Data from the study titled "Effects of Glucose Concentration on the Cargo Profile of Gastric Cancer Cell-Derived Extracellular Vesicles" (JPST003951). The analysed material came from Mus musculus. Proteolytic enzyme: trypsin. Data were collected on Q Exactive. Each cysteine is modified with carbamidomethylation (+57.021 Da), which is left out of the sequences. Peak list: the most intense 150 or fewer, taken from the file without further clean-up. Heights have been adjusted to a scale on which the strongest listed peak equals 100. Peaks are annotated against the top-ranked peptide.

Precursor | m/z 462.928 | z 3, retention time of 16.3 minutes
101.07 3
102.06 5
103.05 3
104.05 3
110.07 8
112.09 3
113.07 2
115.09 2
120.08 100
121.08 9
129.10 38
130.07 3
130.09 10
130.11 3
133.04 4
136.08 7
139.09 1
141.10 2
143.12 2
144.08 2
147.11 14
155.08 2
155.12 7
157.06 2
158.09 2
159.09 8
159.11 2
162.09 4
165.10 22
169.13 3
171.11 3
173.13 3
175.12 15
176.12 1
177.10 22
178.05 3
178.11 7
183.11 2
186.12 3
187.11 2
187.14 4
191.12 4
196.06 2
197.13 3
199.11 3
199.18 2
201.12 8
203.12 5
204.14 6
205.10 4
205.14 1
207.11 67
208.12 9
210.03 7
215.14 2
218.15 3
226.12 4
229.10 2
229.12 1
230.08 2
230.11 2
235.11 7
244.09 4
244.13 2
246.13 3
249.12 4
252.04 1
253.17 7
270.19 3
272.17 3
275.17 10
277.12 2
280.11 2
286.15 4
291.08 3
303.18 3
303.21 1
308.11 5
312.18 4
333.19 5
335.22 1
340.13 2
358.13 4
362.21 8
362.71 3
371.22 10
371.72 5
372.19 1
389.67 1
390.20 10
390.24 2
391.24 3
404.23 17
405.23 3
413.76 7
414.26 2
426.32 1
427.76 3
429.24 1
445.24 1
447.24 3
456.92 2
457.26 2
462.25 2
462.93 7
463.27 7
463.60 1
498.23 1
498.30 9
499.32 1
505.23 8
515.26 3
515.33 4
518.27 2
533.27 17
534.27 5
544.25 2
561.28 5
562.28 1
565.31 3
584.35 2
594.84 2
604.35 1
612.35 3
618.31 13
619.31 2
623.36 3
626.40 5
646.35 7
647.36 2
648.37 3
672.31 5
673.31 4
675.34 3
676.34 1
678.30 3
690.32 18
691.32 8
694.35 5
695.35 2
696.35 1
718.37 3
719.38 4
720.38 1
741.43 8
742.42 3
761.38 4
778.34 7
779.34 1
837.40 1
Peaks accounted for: 175.12 y1 +R, 303.18 y2 +Q, 404.23 y3 +T, 533.27 y4 +E, 646.35 y5 +L, 761.38 y6 +D, 445.24 y7++ +K, 270.19 b2 +LR, 498.30 b4 +LD, 626.40 b5 +K, 741.43 b6 +D, 371.22 b6++, 427.76 b7++ +L, 158.09 y1-NH3, 286.15 y2-NH3, 515.26 y4-H2O, 372.19 y6-H2O++, 253.17 b2-NH3, 362.21 b6-H2O++, 456.92 prec-H2O+++, 462.93 prec+++, 101.07 imm Q, 102.06 imm E, 112.09 imm R-NH3, 176.12 y1 13C, 362.71 b6-H2O++ 13C, 371.72 b6++ 13C, 405.23 y3 13C, 457.26 prec-H2O+++ 13C, 463.27 prec+++ 13C, 463.60 prec+++ 13C2, 534.27 y4 13C, 647.36 y5 13C
Peptide call: LRLDKDLETQR
ID confidence: 99%
Mods: none; Monoisotopic mass: 1385.7627 Da; Cleavages seen: 8 of 10; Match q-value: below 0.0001; Species: Mus musculus; Order not shown by the fragments: L1-R2, L3-D4